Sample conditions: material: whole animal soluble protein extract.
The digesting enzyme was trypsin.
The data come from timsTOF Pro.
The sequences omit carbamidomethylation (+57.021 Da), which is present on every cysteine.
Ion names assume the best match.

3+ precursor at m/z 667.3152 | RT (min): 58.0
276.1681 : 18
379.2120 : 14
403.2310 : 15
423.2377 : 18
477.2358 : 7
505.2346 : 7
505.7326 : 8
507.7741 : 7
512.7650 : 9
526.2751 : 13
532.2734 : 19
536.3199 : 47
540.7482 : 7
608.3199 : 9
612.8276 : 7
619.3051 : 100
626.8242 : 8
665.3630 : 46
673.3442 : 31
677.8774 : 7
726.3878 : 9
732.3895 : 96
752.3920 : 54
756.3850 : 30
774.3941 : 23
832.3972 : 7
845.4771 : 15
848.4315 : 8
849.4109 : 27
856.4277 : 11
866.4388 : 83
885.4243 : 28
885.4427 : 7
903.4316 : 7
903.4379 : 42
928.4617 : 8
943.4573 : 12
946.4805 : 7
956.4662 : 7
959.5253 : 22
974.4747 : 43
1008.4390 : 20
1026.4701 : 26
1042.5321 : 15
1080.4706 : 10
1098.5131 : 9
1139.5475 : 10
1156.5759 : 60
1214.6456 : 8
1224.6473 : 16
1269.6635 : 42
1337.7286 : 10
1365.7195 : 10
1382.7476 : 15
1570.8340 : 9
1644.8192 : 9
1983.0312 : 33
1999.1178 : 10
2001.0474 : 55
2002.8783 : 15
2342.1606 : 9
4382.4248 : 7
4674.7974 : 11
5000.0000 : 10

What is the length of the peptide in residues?
17 amino acid residues.

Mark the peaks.
276.1681	y2
379.2120	b4
423.2377	y3
477.2358	int. SELF
526.2751	b5
536.3199	y4
540.7482	y9-17^2
665.3630	y5
673.3442	b6
752.3920	y6
756.3850	b7-18
774.3941	b7
848.4315	y7-18
849.4109	y7-17
866.4388	y7
885.4243	b8-18
903.4379	b8
946.4805	a9
956.4662	b9-18
974.4747	b9
1026.4701	y8
1080.4706	y9-17

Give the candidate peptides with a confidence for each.
#1 AAHVFFTEACNSELFTR	confident

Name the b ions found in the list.
b4, b5, b6, b7, b8 and b9.

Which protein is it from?
Uncharacterized protein (XAT740_LOCUS3321, A0A813T2R2, Adineta ricciae), residues 107 to 123.

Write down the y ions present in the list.
y2, y3, y4, y5, y6, y7 and y8.

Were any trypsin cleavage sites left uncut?
Missed cleavages: none.